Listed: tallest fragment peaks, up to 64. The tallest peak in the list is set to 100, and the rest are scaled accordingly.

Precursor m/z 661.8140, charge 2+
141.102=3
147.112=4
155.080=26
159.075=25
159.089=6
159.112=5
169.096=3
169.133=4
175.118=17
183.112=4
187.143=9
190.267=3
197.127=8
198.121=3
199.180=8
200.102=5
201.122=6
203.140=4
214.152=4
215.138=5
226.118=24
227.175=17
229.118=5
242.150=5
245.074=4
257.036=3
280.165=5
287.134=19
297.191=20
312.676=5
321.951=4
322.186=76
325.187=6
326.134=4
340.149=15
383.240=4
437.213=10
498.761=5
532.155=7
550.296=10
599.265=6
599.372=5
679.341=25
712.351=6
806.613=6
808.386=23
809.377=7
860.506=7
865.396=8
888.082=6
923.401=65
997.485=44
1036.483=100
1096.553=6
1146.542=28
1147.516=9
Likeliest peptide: SAQLDEELDFR (0.99)
Theoretical neutral mass: 1321.6150 Da
Bonds covered: 9 of 10
Organism: Homo sapiens
Observed mass: 1321.613 Da
Cleavage: one end was not made by the enzyme
What each peak is:
141.102=3 [?]
147.112=4 [?]
155.080=26 [?]
159.075=25 [b_2]
159.089=6 [?]
159.112=5 [?]
169.096=3 [?]
169.133=4 [?]
175.118=17 [y_1]
183.112=4 [?]
187.143=9 [?]
190.267=3 [?]
197.127=8 [?]
198.121=3 [?]
199.180=8 [?]
200.102=5 [int(AQ)]
201.122=6 [int(LD-CO)]
203.140=4 [?]
214.152=4 [int(QL-CO)]
215.138=5 [?]
226.118=24 [?]
227.175=17 [?]
229.118=5 [int(LD)]
242.150=5 [int(QL)]
245.074=4 [int(DE)]
257.036=3 [?]
280.165=5 [?]
287.134=19 [b_3]
297.191=20 [?]
312.676=5 [?]
321.951=4 [?]
322.186=76 [y_2]
325.187=6 [?]
326.134=4 [?]
340.149=15 [?]
383.240=4 [?]
437.213=10 [y_3]
498.761=5 [?]
532.155=7 [?]
550.296=10 [y_4]
599.265=6 [?]
599.372=5 [?]
679.341=25 [y_5]
712.351=6 [?]
806.613=6 [?]
808.386=23 [y_6]
809.377=7 [?]
860.506=7 [?]
865.396=8 [?]
888.082=6 [?]
923.401=65 [y_7]
997.485=44 [?]
1036.483=100 [y_8]
1096.553=6 [?]
1146.542=28 [y_9-H2O]
1147.516=9 [y_9-NH3]

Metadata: Species sampled: Homo sapiens. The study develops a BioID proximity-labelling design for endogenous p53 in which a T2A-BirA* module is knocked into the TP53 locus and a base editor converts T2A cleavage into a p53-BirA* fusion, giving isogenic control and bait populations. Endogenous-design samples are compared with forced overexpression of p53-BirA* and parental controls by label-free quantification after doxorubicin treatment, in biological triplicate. Conditions of this sample: strain: HCT116; material: cells; treatment: doxorubicin and biotin; dose: doxorubicin 1 µM; biotin 50 µM; time: 24 h; medium: McCoy's 5A with dialyzed FBS; extract: streptavidin enrichment of biotinylated proteins. Proteins were proteolysed with trypsin. The spectra were recorded on Q Exactive. Charge deconvolution was applied to those fragments whose charge was readable.